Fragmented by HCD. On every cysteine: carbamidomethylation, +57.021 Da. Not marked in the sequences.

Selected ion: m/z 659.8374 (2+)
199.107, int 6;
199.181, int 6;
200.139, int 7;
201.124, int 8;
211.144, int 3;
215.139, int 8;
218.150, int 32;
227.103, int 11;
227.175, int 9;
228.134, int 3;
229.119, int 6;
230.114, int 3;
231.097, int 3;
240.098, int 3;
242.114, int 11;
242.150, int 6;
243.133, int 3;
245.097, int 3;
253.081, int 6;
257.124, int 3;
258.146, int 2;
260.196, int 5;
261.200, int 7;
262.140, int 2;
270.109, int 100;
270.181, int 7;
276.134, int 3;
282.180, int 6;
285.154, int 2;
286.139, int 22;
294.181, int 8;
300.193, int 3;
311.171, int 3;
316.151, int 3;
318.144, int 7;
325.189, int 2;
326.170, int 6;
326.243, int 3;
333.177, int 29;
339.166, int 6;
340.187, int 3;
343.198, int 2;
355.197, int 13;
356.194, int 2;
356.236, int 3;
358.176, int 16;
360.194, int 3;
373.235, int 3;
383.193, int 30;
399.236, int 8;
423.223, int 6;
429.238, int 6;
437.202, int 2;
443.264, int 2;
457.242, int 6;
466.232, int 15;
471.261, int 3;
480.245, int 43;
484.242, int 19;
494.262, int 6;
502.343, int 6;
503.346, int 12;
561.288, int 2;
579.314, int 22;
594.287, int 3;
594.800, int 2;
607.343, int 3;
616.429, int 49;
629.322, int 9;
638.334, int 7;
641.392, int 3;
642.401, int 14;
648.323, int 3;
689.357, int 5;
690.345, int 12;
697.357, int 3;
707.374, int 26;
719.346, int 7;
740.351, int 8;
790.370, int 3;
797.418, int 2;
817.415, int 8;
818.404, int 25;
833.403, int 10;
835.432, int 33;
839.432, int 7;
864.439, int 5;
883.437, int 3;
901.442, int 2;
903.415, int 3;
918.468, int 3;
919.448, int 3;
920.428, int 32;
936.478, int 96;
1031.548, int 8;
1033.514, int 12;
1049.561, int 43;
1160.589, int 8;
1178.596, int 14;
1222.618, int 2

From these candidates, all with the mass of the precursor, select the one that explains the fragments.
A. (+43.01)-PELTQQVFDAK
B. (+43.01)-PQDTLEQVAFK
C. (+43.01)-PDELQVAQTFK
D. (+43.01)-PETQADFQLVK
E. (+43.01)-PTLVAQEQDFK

(+43.01)-PELTQQVFDAK, candidate A. The number of matched b and y ions is 14 for A, 2 for B, 2 for C, 3 for D and 4 for E.

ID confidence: high
Fragment assignments: 200.139 = y2-H2O; 201.124 = y2-NH3; 215.139 = internal LT; 218.150 = y2; 228.134 = internal QV; 230.114 = internal TQ; 242.114 = a2; 243.133 = internal EL; 257.124 = internal QQ; 270.109 = b2; 316.151 = y3-NH3; 325.189 = internal LTQ-H2O; 333.177 = y3; 343.198 = internal LTQ; 355.197 = a3; 356.194 = internal QQV; 383.193 = b3; 457.242 = internal TQQV; 466.232 = b4-H2O; 480.245 = y4; 484.242 = b4; 579.314 = y5; 594.287 = b5-H2O; 689.357 = y6-H2O; 690.345 = y6-NH3; 707.374 = y6; 740.351 = b6; 817.415 = y7-H2O; 818.404 = y7-NH3; 835.432 = y7; 839.432 = b7; 918.468 = y8-H2O; 919.448 = y8-NH3; 936.478 = y8; 1031.548 = y9-H2O; 1049.561 = y9; 1160.589 = y10-H2O; 1178.596 = y10